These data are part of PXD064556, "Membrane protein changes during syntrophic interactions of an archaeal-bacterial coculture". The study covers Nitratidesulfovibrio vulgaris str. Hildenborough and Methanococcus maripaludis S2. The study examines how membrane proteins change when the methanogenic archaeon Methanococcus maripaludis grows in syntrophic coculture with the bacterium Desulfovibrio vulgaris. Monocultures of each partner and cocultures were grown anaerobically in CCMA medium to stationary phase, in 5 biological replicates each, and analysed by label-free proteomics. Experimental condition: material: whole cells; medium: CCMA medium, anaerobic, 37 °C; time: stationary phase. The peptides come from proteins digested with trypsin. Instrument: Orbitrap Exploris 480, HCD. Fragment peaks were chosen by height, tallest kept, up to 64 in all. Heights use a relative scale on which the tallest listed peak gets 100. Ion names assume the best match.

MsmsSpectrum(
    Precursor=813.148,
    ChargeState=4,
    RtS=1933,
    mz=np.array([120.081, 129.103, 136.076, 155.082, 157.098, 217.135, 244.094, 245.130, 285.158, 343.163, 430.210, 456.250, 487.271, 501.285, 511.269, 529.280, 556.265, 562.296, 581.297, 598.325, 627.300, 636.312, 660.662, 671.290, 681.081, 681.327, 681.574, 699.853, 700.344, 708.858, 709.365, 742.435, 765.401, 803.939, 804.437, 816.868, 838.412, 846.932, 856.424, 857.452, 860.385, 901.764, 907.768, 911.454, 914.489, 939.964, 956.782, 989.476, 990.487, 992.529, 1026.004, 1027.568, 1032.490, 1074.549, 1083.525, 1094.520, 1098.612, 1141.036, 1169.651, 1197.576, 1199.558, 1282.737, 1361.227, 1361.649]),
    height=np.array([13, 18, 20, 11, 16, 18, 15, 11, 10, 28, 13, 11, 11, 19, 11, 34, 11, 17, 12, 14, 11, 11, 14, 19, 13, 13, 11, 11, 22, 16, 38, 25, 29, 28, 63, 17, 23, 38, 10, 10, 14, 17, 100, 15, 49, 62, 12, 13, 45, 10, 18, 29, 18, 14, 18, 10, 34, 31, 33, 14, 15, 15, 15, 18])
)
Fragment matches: 120.081 is Imm-F; 129.103 is a2; 136.076 is Imm-Y; 155.082 is internal GP; 157.098 is b2; 217.135 is internal PF-CO; 245.130 is internal PF; 285.158 is b4; 487.271 is y5-H2O; 501.285 is a6; 511.269 is b6-H2O; 529.280 is b6; 556.265 is internal PTELD; 562.296 is y6; 636.312 is y12-NH3++; 660.662 is y18+++; 671.290 is internal PTELDD; 699.853 is y13-H2O++; 700.344 is y13-NH3++; 708.858 is y13++; 709.365 is y7; 765.401 is y14++; 838.412 is y8; 846.932 is y15++; 856.424 is b9; 907.768 is y25+++; 911.454 is y16++; 939.964 is y17++; 956.782 is y26+++; 990.487 is y18++; 1026.004 is y19++; 1032.490 is y10; 1083.525 is y20++; 1141.036 is y21++; 1197.576 is y22++; 1199.558 is b12
Assignment: VGAGPFPTELDDATGEYLQQKGHEFGATTGR 99%
Chemical formula: C142H213N39O49
Matched intensity: 59%
Bond coverage: 18 of 30
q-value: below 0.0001
Organism: Nitratidesulfovibrio vulgaris